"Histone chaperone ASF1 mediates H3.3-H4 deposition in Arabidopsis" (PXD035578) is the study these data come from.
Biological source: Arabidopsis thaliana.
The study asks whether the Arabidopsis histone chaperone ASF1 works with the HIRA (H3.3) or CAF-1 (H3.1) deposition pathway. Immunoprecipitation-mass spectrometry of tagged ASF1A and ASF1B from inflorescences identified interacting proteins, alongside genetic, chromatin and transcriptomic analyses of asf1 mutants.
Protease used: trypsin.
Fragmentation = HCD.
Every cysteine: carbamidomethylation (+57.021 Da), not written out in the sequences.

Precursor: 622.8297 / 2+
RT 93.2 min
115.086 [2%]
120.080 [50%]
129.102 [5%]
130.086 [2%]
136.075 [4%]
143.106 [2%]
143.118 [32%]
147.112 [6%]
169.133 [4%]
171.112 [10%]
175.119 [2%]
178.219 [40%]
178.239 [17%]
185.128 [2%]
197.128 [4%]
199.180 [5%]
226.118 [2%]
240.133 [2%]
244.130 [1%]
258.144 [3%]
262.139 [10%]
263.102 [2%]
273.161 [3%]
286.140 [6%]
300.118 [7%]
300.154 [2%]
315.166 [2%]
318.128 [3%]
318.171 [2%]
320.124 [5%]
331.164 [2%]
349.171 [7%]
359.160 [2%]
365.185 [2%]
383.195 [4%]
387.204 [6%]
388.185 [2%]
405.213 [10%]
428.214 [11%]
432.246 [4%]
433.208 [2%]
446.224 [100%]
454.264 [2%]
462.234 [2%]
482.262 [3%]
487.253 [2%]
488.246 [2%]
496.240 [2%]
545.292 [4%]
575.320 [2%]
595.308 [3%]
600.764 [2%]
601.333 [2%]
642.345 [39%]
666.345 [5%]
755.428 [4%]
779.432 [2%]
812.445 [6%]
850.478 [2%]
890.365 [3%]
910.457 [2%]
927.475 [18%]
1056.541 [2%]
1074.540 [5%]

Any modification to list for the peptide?
Yes (deamidation on N4).

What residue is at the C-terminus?
The residue is lysine (K).

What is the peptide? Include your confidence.
GIFN(deam)GLPVPSDK (0.99)

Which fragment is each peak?
147.11 y(1) +K; 262.14 y(2) +D; 349.17 y(3) +S; 446.22 y(4) +P; 545.29 y(5) +V; 642.35 y(6) +P; 755.43 y(7) +L; 812.45 y(8) +G; 927.48 y(9) +N(deam); 1074.54 y(10) +F; 171.11 b(2) +GI; 433.21 b(4) +FN(deam); 129.10 y(1)-H2O; 130.09 y(1)-NH3; 244.13 y(2)-H2O; 331.16 y(3)-H2O; 428.21 y(4)-H2O; 910.46 y(9)-NH3; 1056.54 y(10)-H2O; 143.12 a(2); 405.21 a(4); 169.13 internal PV-CO; 197.13 internal PV; 263.10 internal FN(deam); 286.14 internal N(deam)GL; 300.12 internal PSD; 320.12 internal FN(deam)G; 383.20 internal N(deam)GLP; 496.24 internal PVPSD; 120.08 imm. F